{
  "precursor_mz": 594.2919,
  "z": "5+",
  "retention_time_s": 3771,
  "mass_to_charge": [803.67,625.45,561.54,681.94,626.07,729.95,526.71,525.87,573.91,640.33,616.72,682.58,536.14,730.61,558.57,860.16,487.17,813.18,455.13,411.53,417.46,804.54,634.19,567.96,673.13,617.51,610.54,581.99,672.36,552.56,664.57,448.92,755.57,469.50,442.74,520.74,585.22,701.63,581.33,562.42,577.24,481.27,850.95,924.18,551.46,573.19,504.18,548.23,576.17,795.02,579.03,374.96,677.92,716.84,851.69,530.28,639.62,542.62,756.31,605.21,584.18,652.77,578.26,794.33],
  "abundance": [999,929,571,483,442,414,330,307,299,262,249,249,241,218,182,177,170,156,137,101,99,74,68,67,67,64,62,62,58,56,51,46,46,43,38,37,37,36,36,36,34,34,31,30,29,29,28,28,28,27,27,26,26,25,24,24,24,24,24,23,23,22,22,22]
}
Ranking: {"NVKPEHYLNTM[Oxidation]DFLQAIRETQEKM[Oxidation]": "probable"}
Modifications: oxidation on M11 and oxidation on M24; Formula: C128H203N35O42S2; Calculated mass: 2966.4266 Da; Cleavages seen: 6 of 23; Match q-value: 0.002
Annotation: 487.17 [b12(3+)], 525.87 [y8(2+)], 536.14 [b13(3+)], 561.54 [y9(2+)], 573.91 [b14(3+)], 625.45 [y10(2+) or y15(3+)], 640.33 [b16(3+)], 681.94 [y11(2+)], 729.95 [b12(2+) or b18(3+)], 803.67 [b13(2+)], 813.18 [y13(2+)], 860.16 [b14(2+)]

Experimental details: The sample material stems from Magallana gigas. Sample details: material: gill mitochondria. The proteins had been digested by trypsin. Method used for fragmentation: CID. Low-resolution MS/MS; allow 0.5 m/z on fragment masses.